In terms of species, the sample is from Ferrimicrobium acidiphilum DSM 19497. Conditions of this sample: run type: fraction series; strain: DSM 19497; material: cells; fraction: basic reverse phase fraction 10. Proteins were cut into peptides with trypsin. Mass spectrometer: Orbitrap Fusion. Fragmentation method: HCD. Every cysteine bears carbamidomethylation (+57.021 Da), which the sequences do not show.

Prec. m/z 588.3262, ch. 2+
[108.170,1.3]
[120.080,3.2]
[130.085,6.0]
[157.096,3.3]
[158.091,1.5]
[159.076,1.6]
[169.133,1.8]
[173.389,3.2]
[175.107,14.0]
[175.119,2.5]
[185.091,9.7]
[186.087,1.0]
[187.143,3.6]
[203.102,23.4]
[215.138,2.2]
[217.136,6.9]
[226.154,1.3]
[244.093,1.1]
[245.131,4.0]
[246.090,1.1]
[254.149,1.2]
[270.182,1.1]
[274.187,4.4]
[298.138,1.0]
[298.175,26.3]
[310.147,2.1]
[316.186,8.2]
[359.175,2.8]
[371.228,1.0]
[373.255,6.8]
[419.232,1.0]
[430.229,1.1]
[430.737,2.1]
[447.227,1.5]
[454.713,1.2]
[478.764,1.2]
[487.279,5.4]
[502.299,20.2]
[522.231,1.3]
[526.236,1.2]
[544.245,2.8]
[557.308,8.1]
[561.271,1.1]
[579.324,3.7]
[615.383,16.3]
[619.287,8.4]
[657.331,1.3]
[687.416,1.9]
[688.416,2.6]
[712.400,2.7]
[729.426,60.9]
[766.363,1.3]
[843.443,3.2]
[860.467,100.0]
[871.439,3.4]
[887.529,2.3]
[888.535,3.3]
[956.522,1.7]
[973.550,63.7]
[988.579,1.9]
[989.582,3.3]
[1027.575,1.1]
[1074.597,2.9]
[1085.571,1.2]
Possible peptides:
  TTIMNLEVVR, 99%
Modifications: none
Chemical formula: C50H90N14O16S
Precursor mass error: -0.1 ppm
Matched intensity: 85%
Bonds covered: 9 of 9
Protein's organism: Ferrimicrobium acidiphilum
Measured neutral mass: 1174.638 Da
Identified fragments:
[108.170,1.3] <?>
[120.080,3.2] <?>
[130.085,6.0] <?>
[157.096,3.3] <?>
[158.091,1.5] <y1-17>
[159.076,1.6] <?>
[169.133,1.8] <?>
[173.389,3.2] <?>
[175.107,14.0] <a2>
[175.119,2.5] <y1>
[185.091,9.7] <b2-18>
[186.087,1.0] <?>
[187.143,3.6] <internal TI-28>
[203.102,23.4] <b2>
[215.138,2.2] <internal TI>
[217.136,6.9] <internal IM-28>
[226.154,1.3] <?>
[244.093,1.1] <?>
[245.131,4.0] <internal IM>
[246.090,1.1] <internal MN>
[254.149,1.2] <?>
[270.182,1.1] <?>
[274.187,4.4] <y2>
[298.138,1.0] <?>
[298.175,26.3] <b3-18>
[310.147,2.1] <?>
[316.186,8.2] <b3>
[359.175,2.8] <internal IMN>
[371.228,1.0] <?>
[373.255,6.8] <y3>
[419.232,1.0] <a4>
[430.229,1.1] <?>
[430.737,2.1] <y7(2+)>
[447.227,1.5] <b4>
[454.713,1.2] <?>
[478.764,1.2] <y8-17(2+)>
[487.279,5.4] <y8(2+)>
[502.299,20.2] <y4>
[522.231,1.3] <?>
[526.236,1.2] <?>
[544.245,2.8] <b5-17>
[557.308,8.1] <?>
[561.271,1.1] <b5>
[579.324,3.7] <prec-18(2+)>
[615.383,16.3] <y5>
[619.287,8.4] <?>
[657.331,1.3] <b6-17>
[687.416,1.9] <?>
[688.416,2.6] <?>
[712.400,2.7] <y6-17>
[729.426,60.9] <y6>
[766.363,1.3] <?>
[843.443,3.2] <y7-17>
[860.467,100.0] <y7>
[871.439,3.4] <?>
[887.529,2.3] <?>
[888.535,3.3] <?>
[956.522,1.7] <y8-17>
[973.550,63.7] <y8>
[988.579,1.9] <?>
[989.582,3.3] <?>
[1027.575,1.1] <?>
[1074.597,2.9] <y9>
[1085.571,1.2] <?>